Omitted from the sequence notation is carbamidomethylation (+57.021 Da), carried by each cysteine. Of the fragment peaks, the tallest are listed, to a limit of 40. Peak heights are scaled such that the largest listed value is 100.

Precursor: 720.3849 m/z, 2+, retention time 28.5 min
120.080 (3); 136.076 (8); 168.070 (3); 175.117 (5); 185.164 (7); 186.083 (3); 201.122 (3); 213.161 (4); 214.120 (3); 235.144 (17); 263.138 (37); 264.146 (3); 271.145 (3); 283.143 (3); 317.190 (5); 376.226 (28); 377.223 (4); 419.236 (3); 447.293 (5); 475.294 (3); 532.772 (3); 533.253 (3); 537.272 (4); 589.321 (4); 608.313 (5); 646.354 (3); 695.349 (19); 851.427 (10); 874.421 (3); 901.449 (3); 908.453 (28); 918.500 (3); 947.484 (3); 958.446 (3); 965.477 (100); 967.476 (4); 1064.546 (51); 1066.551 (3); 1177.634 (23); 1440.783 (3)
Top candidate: YVIVGGGVSAGYAAR
Est. probability: 0.99
Modifications: none; Elemental formula: C65H102N18O19; Calculated mass: 1438.7569 Da; Precursor mass error: -1.1 ppm; Matched intensity: 85%; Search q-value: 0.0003; Species: Cucumis melo; Neutral mass: 1438.755 Da; Order not fixed by the main ion series: Y1-V2, G11-Y12
Marked peaks: 175.117 -> y(1)+, 317.190 -> y(3)+, 537.272 -> y(5)+, 608.313 -> y(6)+, 695.349 -> y(7)+, 851.427 -> y(9)+, 908.453 -> y(10)+, 965.477 -> y(11)+, 1064.546 -> y(12)+, 532.772 -> y(12)++, 1177.634 -> y(13)+, 589.321 -> y(13)++, 263.138 -> b(2)+, 376.226 -> b(3)+, 475.294 -> b(4)+, 646.354 -> b(7)+, 947.484 -> y(11)-H2O+, 235.144 -> a(2)+, 447.293 -> a(4)+, 214.120 -> int. VGG, 136.076 -> immonium Y

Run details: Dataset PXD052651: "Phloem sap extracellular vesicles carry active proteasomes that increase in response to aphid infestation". Sample from Cucumis melo var. momordica. Conditions of this sample: material: phloem sap extracellular vesicles. The sample was digested using trypsin. The data come from TripleTOF 5600.